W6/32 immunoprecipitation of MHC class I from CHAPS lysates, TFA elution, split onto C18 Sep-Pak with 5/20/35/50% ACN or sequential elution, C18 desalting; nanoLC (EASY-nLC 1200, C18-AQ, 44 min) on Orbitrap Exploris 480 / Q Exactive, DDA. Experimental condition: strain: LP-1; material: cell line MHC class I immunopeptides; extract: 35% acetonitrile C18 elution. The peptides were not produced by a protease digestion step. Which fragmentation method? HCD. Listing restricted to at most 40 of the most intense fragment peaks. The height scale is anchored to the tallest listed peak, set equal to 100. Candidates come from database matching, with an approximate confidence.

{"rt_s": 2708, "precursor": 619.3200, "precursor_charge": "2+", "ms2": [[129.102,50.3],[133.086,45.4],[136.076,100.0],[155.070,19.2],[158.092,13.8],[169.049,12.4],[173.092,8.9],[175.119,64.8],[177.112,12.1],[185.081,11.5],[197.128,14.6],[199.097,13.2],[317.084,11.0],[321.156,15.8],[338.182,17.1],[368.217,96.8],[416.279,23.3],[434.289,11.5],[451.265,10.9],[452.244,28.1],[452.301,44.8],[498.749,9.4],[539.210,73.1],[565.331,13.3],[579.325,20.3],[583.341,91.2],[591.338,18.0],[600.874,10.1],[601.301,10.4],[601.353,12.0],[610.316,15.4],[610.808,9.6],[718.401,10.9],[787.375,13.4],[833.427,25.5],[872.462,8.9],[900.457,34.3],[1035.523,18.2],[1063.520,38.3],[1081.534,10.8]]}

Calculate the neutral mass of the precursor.
1236.625 Da, obtained as 2 × (m/z − 1.00728).

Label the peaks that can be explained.
175.119: y1 +R | 338.182: y2 +Y | 451.265: y3 +L | 579.325: y4 +Q | 368.217: y5^2+ +R | 787.375: b6 | 900.457: b7 +L | 1063.520: b8 +Y | 158.092: y1-NH3 | 321.156: y2-NH3 | 718.401: y5-NH3 | 833.427: y6-NH3 | 498.749: y7-NH3^2+ | 197.128: a2 | 872.462: a7 | 1035.523: a8 | 610.316: prec-H2O^2+ | 610.808: prec-NH3^2+ | 136.076: Y immonium

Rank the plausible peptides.
(pyro)-QLYDRQLYR
Confidence in the match: 99%
Also possible: n/a

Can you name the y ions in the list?
y1, y2, y3, y4 and y5.

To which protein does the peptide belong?
Tubulin-specific chaperone D (TBCD, Q9BTW9), residues 661 to 669.

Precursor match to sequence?
The deviation from the calculated m/z of 619.3198 is +0.3 ppm.

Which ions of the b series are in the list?
b6, b7 and b8.